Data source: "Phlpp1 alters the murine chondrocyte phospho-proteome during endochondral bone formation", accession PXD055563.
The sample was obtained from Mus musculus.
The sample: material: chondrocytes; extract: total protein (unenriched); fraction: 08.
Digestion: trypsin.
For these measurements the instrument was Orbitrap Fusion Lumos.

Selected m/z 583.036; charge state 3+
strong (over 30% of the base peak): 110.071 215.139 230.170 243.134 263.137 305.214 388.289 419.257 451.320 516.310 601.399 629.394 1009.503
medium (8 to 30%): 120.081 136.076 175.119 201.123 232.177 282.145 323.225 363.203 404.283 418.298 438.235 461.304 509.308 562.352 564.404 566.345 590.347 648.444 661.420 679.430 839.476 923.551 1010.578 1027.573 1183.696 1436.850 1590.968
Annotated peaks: 451.320 is y1 +K[+304.2071] | 564.404 is y2 +I | 679.430 is y3 +D | 923.551 is y5 +PF | 1010.578 is y6 +S | 461.304 is b3++ +[+304.2071]-K[+304.2071]SP | 1183.696 is b5 +FD | 661.420 is y3-H2O | 120.081 is F immonium | 305.214 is whole tag
Putative peptide: [+304.2071]-K[+304.2071]SPFDIK[+304.2071]
How sure: secure, 99%
Elemental formula: C63[13C]21H138N12[15N]6O20; Calculated monoisotopic mass: 1746.0861 Da; Share of listed intensity explained: 23%; Bonds covered: 6 of 6; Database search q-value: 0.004; From protein: RNA helicase aquarius (Aqr, Q8CFQ3); Organism: Mus musculus; Neutral mass: 1746.086 Da